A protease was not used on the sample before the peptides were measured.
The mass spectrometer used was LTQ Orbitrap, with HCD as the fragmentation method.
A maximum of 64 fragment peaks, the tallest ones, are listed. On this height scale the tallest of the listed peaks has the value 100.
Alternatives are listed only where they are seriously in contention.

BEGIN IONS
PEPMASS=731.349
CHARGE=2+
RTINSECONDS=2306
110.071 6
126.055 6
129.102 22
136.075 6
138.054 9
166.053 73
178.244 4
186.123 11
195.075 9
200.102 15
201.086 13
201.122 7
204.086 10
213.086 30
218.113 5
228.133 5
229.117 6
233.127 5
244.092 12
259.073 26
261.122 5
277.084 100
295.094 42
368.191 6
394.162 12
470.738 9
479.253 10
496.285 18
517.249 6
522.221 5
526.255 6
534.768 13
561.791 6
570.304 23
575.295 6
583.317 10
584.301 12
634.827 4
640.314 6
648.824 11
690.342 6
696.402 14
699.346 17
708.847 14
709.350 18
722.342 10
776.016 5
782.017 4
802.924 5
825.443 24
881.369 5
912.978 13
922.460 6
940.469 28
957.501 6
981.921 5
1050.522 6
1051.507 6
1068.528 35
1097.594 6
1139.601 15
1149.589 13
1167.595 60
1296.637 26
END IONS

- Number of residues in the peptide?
  It has 13 residues.

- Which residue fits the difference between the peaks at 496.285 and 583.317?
  Subtraction gives 87.032, which matches the residue mass of serine (S) (87.032).

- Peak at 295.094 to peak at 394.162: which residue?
  The residue mass of valine (V) is 99.068, which matches the gap of 99.068.

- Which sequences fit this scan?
  (-17.03)-QAGKKSLEDQVEM(+15.99) (secure, 99%)

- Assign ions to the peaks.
  166.053 is y1; 295.094 is y2; 394.162 is y3; 522.221 is y4; 640.314 is y11++; 368.191 is b4; 496.285 is b5; 583.317 is b6; 696.402 is b7; 825.443 is b8; 940.469 is b9; 470.738 is b9++; 1068.528 is b10; 534.768 is b10++; 1167.595 is b11; 584.301 is b11++; 1296.637 is b12; 648.824 is b12++; 277.084 is y2-H2O; 922.460 is b9-H2O; 1050.522 is b10-H2O; 1051.507 is b10-NH3; 526.255 is b10-NH3++; 1149.589 is b11-H2O; 575.295 is b11-H2O++; 1139.601 is a11; 699.346 is p-CH4SO++; 722.342 is p-H2O++; 186.123 is GK internal; 201.122 is SL internal; 228.133 is QV internal; 229.117 is VE internal; 244.092 is DQ internal

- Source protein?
  Glucosidase 2 subunit beta (PRKCSH, P14314), residues 163 to 175.

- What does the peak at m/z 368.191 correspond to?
  Ion: b4. m/z: 368.191. Corresponds to the first 4 residues (QAGK), charge 1+.

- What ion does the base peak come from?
  Peak at m/z 277.084, assigned y2-H2O: the last 2 residues (EM), charge 1+ after loss of water.